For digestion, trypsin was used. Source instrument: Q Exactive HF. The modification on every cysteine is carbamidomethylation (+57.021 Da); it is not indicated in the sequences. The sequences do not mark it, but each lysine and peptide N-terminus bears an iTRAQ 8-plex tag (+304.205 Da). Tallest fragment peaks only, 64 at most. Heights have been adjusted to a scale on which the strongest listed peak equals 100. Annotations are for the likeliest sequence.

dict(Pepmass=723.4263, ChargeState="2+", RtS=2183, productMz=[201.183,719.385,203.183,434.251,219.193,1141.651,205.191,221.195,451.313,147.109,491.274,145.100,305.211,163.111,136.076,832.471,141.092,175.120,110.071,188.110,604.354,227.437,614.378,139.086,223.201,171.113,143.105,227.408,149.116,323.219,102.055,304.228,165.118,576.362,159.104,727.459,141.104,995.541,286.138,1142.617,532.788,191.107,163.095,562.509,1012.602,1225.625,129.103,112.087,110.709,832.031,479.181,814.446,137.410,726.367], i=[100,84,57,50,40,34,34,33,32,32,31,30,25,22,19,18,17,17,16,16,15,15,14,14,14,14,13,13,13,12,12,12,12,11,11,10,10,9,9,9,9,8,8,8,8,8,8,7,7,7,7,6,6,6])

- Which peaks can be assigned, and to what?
  m/z 102.055: Imm-E
m/z 136.076: Imm-Y
m/z 286.138: int GLD
m/z 305.211: tag ion
m/z 434.251: b1
m/z 451.313: y1
m/z 491.274: b2
m/z 576.362: a3
m/z 604.354: b3
m/z 614.378: y2
m/z 719.385: b4
m/z 727.459: y3
m/z 814.446: b5-H2O
m/z 832.471: b5
m/z 995.541: b6
m/z 1012.602: y6

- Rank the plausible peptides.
  EGLDIYK
Confidence: 0.98
Competing matches: nothing close

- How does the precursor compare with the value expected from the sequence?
  Calculation gives m/z 723.4266, hence an error of -0.5 ppm.

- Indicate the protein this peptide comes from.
  Phosphatidylinositol-binding clathrin assembly protein (A0A8C2PKD3), residues 232 to 238 (other genes whose proteins hold it: 10).

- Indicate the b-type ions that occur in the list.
  b1, b2, b3, b4, b5 and b6.

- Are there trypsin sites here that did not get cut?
  None present.